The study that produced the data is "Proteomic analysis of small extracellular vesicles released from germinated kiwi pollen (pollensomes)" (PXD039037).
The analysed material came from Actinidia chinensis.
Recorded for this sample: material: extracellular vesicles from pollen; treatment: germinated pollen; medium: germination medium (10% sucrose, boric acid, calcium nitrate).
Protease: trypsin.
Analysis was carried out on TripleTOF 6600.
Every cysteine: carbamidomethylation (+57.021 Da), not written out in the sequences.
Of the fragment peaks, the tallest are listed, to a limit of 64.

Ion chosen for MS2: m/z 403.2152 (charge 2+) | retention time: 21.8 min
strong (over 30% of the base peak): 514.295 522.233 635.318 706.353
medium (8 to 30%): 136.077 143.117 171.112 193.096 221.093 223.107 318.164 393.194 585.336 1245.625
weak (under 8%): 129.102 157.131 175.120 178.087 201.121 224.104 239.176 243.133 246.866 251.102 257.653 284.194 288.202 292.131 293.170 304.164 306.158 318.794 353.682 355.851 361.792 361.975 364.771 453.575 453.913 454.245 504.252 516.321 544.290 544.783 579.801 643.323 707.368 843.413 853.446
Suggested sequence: VALESMR
Confidence in the match: very high, 99%
Molecular formula: C33H60N10O11S; Share of listed intensity explained: 54%; Backbone bonds with an ion: 6 of 6; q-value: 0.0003; Neutral mass: 804.416 Da; Residues the ladder does not order: none
Fragment ions:
ion	m/z
a2	143.117
b2	171.112
y1	175.120
internal LE	243.133
b3	284.194
y2	306.158
y5++	318.164
y6++	353.682
y3	393.194
y4	522.233
y5	635.318
y6	706.353